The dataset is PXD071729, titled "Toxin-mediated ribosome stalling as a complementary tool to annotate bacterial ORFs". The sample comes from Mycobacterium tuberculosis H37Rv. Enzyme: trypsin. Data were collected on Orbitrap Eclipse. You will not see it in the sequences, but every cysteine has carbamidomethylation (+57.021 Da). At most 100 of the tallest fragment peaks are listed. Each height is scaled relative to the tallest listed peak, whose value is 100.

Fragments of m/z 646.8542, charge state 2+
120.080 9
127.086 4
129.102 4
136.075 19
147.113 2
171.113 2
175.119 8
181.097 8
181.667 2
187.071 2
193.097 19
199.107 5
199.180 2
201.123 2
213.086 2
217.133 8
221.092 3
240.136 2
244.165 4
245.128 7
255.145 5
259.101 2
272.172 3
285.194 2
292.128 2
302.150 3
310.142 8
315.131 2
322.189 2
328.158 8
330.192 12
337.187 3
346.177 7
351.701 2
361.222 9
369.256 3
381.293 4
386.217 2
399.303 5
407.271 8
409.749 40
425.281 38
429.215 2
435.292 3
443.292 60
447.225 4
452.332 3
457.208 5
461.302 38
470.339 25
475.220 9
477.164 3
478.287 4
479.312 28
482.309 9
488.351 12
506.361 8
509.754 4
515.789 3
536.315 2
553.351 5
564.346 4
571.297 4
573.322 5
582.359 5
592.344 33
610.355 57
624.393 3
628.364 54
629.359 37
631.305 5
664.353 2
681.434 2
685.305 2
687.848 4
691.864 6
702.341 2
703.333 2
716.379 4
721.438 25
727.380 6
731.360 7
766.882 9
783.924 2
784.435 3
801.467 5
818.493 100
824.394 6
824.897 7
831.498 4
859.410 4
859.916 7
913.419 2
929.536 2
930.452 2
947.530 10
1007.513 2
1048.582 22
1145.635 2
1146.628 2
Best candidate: FPTEPPAAPLPR (very high, 99%)
Precursor error: +1.1 ppm | Matched intensity: 32% | Bond coverage: 9 of 11 | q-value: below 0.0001 | Source protein: Alpha-keto-acid decarboxylase (kdc, P9WG37) | Species: Mycobacterium tuberculosis | Stretches of unproven order: P6-A7, P9-L10
Peaks accounted for:
120.080 Imm-F
175.119 y1
217.133 a2
240.136 int PAA
245.128 b2
255.145 y2-NH3
272.172 y2
337.187 int PPAA
346.177 b3
361.222 y7 2+
409.749 y8 2+
447.225 a4
457.208 b4-H2O
475.220 b4
482.309 y4
515.789 y10-H2O 2+
536.315 y5-NH3
553.351 y5
573.322 y11 2+
721.438 y7
801.467 y8-NH3
818.493 y8
947.530 y9
1048.582 y10
1145.635 y11